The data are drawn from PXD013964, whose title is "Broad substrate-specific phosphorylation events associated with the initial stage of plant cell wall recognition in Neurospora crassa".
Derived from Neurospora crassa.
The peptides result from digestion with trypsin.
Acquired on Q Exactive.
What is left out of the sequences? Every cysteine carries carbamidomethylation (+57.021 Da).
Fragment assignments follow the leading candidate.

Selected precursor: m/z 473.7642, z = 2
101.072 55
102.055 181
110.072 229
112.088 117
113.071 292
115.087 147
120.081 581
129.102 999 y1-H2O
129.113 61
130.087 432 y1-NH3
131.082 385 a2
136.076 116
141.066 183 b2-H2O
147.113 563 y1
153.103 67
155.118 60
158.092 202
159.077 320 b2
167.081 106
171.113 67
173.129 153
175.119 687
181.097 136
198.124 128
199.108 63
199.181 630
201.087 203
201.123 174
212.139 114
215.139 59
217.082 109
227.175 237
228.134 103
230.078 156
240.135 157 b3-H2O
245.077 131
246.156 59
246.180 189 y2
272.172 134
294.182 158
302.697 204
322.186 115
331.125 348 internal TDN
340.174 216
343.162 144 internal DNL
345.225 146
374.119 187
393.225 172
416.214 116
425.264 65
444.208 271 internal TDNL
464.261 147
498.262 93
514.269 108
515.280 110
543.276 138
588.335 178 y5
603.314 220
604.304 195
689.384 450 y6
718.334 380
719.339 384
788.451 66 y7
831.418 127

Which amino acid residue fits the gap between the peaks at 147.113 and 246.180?
The two peaks differ by 99.067; this matches valine (V), residue mass 99.068.

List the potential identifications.
GTVTDNLVK, 99%

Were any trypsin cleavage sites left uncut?
No site was missed.

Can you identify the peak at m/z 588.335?
m/z: 588.335 | Ion: y5 | Description: the last 5 residues (DNLVK), charge 1+

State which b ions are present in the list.
b2.

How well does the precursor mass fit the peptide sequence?
The calculated m/z is 473.7638, so the error is +0.8 ppm.